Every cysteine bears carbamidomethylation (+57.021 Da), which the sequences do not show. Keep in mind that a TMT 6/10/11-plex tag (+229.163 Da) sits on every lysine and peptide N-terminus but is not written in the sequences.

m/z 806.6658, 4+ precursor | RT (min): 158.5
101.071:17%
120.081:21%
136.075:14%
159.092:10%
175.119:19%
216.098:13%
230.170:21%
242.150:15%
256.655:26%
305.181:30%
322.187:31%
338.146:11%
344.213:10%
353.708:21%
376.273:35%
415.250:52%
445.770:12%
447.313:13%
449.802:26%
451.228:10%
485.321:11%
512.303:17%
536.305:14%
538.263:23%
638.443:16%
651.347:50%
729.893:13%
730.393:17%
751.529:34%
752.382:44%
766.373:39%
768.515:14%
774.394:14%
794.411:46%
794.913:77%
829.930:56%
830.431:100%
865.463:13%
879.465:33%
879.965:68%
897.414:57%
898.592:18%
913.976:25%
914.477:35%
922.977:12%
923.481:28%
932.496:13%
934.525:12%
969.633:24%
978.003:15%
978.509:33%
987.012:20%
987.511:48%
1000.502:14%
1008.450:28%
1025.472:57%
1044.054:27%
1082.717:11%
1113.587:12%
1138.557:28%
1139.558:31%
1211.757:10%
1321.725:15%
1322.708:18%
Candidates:
1) NAPPPLASCLAHEAVSQLLQMDLSEFR - very high, 99%
Chemical formula: C138[13C]4H228N37[15N]O43S2
Monoisotopic mass: 3222.6368 Da
Share of listed intensity explained: 67%
Protein match: PPM-type phosphatase domain-containing protein (PPM1F, A0ABI8A8B7)
Protein positions: 67-93
Order taken from the database: P4-A11
Ions assigned: immonium Q = 101.071; immonium F = 120.081; y1 = 175.119; int(SQ) = 216.098; intact tag = 230.170; int(QL) = 242.150; y2 = 322.187; int(AHE) = 338.146; b1 = 344.213; b2 = 415.250; y3 = 451.228; b3 = 512.303; y4 = 538.263; y5 = 651.347; b12^2 = 729.893; b12^2 13C = 730.393; y6 = 766.373; y13-18^2 = 774.394; b13^2 = 794.411; b13^2 13C = 794.913; b14^2 = 829.930; b14^2 13C = 830.431; b15^2 = 879.465; b15^2 13C = 879.965; y7 = 897.414; b16-18^2 = 913.976; b16-18^2 13C = 914.477; b16^2 = 922.977; b17-18^2 = 978.003; b17-18^2 13C = 978.509; b17^2 = 987.012; y8-17 = 1008.450; y8 = 1025.472; y9 = 1138.557; y9 13C = 1139.558; b11 = 1321.725

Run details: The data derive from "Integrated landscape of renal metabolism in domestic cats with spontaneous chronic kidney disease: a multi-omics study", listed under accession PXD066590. Species: Felis catus. The sample: material: kidney medulla. Enzyme used for proteolysis: trypsin. Mass spectrometer used: Orbitrap Fusion Lumos.